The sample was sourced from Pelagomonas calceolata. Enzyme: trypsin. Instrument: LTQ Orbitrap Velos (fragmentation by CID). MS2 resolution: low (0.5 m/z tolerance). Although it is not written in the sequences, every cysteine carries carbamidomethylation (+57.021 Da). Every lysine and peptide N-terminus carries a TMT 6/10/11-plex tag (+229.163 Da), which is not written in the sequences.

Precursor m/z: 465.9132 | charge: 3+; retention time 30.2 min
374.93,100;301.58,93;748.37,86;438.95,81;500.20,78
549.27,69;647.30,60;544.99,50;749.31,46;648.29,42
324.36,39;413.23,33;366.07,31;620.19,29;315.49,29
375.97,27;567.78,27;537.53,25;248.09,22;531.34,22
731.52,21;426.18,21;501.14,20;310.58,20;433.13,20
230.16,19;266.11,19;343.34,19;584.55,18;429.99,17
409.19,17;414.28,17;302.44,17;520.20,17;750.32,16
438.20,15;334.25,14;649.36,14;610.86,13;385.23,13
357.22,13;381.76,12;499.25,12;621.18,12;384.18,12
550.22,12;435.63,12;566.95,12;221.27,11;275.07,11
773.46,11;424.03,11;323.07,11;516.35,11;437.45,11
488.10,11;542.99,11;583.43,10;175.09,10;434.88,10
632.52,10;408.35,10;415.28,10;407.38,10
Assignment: AM(+15.99)TVTFSHTR (0.99)
Elemental formula: C57[13C]4H99N16[15N]O18S
Explained intensity: 35%
Cleavages seen: 6 of 9
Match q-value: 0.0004
Fragment assignments:
- 175.09: y1
- 413.23: y3
- 500.20: y4
- 647.30: y5
- 324.36: y5++
- 748.37: y6
- 374.93: y6++
- 549.27: b3
- 501.14: y4 iso1
- 550.22: b3 iso1
- 749.31: y6 iso1